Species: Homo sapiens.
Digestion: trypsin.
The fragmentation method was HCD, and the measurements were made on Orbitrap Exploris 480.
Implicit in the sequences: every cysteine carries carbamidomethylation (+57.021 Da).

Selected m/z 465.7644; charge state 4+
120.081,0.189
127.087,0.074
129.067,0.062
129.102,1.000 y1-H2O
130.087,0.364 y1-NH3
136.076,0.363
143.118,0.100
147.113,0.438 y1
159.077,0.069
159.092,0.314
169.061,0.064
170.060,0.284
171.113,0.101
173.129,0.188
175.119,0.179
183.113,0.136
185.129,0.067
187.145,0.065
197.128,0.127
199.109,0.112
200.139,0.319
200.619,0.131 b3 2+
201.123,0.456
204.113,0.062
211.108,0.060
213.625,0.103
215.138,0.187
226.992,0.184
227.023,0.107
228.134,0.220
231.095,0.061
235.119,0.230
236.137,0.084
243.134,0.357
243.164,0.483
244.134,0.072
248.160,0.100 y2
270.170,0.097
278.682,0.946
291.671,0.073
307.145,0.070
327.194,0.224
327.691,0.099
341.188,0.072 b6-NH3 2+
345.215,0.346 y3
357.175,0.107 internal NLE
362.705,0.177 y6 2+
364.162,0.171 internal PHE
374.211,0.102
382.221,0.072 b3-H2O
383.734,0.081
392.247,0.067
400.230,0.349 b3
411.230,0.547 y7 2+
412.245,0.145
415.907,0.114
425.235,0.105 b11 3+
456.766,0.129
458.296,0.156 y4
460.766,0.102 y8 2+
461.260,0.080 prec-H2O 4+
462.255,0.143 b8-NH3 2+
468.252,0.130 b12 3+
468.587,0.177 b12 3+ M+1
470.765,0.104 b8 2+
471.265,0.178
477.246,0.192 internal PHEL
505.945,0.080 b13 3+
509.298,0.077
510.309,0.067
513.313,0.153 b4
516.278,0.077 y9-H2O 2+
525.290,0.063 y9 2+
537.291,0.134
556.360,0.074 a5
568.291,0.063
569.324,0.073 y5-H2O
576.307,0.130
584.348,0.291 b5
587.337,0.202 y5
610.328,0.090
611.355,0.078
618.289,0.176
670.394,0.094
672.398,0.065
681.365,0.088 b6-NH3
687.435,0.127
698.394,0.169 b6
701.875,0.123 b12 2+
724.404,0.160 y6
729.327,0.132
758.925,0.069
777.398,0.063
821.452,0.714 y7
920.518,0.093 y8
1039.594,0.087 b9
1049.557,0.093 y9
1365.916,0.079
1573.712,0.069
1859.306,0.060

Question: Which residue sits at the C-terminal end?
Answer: That is lysine (K).

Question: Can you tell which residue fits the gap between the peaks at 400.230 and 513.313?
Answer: The difference is 113.083, which corresponds to leucine or isoleucine (L/I), residue mass 113.084.

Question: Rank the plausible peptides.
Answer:
1. RKDLANLEVPHELPTK (prob. 99%)